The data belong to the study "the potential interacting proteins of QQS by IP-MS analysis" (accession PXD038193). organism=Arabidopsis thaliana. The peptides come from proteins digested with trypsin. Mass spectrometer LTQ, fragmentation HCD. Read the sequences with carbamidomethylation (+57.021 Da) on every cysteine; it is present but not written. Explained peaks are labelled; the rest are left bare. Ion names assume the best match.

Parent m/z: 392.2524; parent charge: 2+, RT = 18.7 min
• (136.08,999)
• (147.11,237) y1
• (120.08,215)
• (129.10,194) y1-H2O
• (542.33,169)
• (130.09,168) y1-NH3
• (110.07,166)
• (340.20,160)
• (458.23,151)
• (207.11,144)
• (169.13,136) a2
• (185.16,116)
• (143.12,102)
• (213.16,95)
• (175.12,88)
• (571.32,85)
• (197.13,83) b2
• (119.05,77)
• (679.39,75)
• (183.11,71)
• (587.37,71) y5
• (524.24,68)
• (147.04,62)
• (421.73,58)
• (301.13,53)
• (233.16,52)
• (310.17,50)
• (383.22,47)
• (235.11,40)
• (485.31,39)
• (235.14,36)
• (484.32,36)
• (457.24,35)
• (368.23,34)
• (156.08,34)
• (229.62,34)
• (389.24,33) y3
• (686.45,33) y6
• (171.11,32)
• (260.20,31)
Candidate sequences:
- PVVVLEK [90%]
Modifications: none | Elemental formula: C37H66N8O10 | Calculated monoisotopic mass: 782.4902 Da | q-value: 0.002 | Observed mass: 782.490 Da